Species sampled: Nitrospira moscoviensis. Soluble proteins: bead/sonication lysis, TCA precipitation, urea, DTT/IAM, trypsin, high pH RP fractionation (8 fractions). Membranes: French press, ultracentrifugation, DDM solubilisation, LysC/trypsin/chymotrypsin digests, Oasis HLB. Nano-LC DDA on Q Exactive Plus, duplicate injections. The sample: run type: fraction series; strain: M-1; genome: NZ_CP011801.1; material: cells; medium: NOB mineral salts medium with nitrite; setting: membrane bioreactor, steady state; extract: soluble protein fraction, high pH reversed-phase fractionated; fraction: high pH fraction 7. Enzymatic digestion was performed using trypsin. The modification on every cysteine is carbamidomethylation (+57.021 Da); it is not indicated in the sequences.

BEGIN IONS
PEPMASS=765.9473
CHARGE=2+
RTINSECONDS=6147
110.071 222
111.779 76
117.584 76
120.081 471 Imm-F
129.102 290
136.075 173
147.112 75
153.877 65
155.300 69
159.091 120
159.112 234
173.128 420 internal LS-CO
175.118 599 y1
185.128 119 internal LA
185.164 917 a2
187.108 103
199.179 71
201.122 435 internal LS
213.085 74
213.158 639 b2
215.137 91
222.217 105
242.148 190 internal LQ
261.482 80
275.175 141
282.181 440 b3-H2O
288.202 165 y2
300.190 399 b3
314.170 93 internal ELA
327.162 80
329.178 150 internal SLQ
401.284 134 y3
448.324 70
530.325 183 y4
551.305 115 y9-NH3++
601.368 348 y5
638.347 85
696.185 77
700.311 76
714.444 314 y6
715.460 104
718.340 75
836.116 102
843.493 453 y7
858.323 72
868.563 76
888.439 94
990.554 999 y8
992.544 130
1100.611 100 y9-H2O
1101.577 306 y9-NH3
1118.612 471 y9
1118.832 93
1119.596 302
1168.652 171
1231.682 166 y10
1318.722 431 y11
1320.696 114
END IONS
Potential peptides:
  VLSLQFELAEILR | 0.99
Monoisotopic mass: 1529.8817 Da
Matched intensity: 71%